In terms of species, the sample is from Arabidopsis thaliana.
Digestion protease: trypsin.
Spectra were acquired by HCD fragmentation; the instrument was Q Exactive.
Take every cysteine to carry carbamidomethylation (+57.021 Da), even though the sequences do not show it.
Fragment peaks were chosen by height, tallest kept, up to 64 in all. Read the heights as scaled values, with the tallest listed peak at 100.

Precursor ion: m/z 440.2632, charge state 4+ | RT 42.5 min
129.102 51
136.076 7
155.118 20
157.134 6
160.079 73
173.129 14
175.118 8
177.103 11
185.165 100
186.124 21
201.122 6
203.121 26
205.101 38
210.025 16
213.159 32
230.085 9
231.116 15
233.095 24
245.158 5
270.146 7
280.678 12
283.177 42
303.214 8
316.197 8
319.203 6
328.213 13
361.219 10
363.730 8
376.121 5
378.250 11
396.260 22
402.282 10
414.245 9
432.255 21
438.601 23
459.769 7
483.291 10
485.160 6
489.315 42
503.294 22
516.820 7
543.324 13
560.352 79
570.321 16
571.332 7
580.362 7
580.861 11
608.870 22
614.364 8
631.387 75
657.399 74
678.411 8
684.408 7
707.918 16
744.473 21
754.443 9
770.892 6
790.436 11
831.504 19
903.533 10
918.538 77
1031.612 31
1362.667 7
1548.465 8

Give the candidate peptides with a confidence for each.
{"LVMTPGKISSLAASVRK": "99%"}

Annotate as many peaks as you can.
303.214 (y2), 402.282 (y3), 489.315 (y4), 245.158 (y4^2), 560.352 (y5), 280.678 (y5^2), 631.387 (y6), 316.197 (y6^2), 744.473 (y7), 831.504 (y8), 918.538 (y9), 459.769 (y9^2), 1031.612 (y10), 580.362 (y11^2), 608.870 (y12^2), 657.399 (y13^2), 438.601 (y13^3), 707.918 (y14^2), 213.159 (b2), 129.102 (y1-H2O), 543.324 (y5-NH3), 614.364 (y6-NH3), 363.730 (y7-H2O^2), 185.165 (a2), 173.129 (IS-CO internal), 186.124 (GK internal), 201.122 (IS internal), 203.121 (VM-CO internal), 205.101 (MT-CO internal), 231.116 (VM internal), 233.095 (MT internal), 283.177 (PGK internal), 396.260 (PGKI internal), 414.245 (ASVR internal), 483.291 (PGKIS internal), 570.321 (PGKISS internal)

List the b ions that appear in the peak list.
b2.

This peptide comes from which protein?
Delta-1-pyrroline-5-carboxylate synthase A (P5CSA, P54887), residues 359 to 375 (not unique: other genes encoding it, 3).

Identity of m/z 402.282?
Ion y3 is the peak at m/z 402.282: the last 3 residues (VRK), charge 1+.